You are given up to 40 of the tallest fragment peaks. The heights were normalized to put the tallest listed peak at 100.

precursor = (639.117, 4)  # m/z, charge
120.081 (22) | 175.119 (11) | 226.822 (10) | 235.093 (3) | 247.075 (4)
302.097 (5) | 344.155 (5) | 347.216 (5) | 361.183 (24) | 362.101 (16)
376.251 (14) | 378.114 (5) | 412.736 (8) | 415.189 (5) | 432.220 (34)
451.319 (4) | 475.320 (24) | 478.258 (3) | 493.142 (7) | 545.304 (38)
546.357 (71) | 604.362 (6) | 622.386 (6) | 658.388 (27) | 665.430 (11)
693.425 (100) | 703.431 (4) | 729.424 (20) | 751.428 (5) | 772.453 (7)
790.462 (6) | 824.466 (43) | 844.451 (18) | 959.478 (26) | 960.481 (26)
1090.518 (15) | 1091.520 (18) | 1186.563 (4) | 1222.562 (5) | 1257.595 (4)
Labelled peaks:
451.319 y1
622.386 y3
751.428 y4
604.362 b3
703.431 b4
790.462 b5
772.453 b5-18
120.081 F immonium
Rank 1: [TMTpro]-ELGVSIIDGFTPVAVEGNK[TMTpro] [90%]
Modifications: a TMTpro tag on the N-terminus and a TMTpro tag on K19
Explained intensity: 9%
Backbone bonds with an ion: 6 of 18
Another precursor seems to contribute: [TMTpro]-AVAFMMDDALLAGER, 3+, precursor 638.66. Ions: y1 175.119, y3 361.183, y4 432.220, b2 475.320, y5 545.304, b3 546.357, y6 658.388, b4 693.425, y7 729.424, b5 824.466, y8 844.451, y9 959.478, y10 1090.518

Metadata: Proteins were proteolysed with trypsin. The mass spectrometer used for acquisition was Orbitrap Fusion Lumos.